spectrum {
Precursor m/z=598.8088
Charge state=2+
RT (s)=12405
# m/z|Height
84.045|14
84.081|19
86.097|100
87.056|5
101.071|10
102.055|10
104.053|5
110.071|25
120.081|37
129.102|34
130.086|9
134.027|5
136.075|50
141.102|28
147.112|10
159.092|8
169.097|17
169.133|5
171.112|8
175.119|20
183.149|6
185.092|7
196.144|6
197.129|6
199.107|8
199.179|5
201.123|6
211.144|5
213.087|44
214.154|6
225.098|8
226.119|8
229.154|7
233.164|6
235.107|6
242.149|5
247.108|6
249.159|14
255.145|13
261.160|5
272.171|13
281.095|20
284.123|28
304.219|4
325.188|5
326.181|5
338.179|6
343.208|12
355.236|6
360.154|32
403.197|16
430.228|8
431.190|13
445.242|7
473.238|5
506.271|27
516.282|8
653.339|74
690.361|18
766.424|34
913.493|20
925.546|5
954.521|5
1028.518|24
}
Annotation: 175.119 y1 +R; 272.171 y2 +P; 343.208 y3 +A; 506.271 y4 +Y; 653.339 y5 +F; 766.424 y6 +I; 913.493 y7 +F; 1028.518 y8 +D; 169.097 b2 +AP; 284.123 b3 +D; 431.190 b4 +F; 255.145 y2-NH3; 326.181 y3-NH3; 141.102 a2; 403.197 a4; 185.092 internal PD-CO; 213.087 internal PD; 233.164 internal FI-CO; 235.107 internal YA; 261.160 internal FI; 360.154 internal PDF; 473.238 internal PDFI; 86.097 imm L/I; 120.081 imm F; 136.075 imm Y
Best match: APDFIFYAPR
ID confidence: secure
Molecular formula: C59H81N13O14 | Backbone bonds with an ion: 8 of 9 | Source protein: Moesin (MSN, F7CYB3) | Observed mass: 1195.603 Da | Stretches of unproven order: A1-P2

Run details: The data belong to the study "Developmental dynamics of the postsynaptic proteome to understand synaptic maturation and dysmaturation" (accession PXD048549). The study's record names Callithrix jacchus and Mus musculus. Conditions of this sample: health: normal; time: adult; extract: postsynaptic density fraction. Peptides were produced with trypsin as the protease. The spectra come from Q Exactive HF-X, and fragmentation was by HCD.